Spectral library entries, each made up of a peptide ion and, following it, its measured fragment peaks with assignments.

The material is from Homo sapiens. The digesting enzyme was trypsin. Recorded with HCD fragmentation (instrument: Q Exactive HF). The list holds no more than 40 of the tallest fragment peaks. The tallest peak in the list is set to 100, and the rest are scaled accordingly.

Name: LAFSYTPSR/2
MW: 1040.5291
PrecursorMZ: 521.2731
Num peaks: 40
110.072 45
120.081 63 imm. F
129.110 100
133.043 19
136.076 22 imm. Y
157.133 13 a(2)
158.092 12 y(1)-NH3
175.119 43 y(1)
185.128 12 b(2)
185.165 32
197.128 21
213.160 41
231.153 13
232.140 14
233.165 36
261.159 10
288.203 29
299.062 12
301.059 11
452.225 23
470.243 19
474.266 11
490.248 10
541.281 23
565.309 61
570.329 12
598.305 18
623.314 12 y(5)
678.394 31
682.361 11
683.350 13
710.347 18 y(6)
715.373 54
747.415 14
781.433 12
782.424 28
789.430 12
806.452 13
857.405 15
886.390 11
ID confidence: secure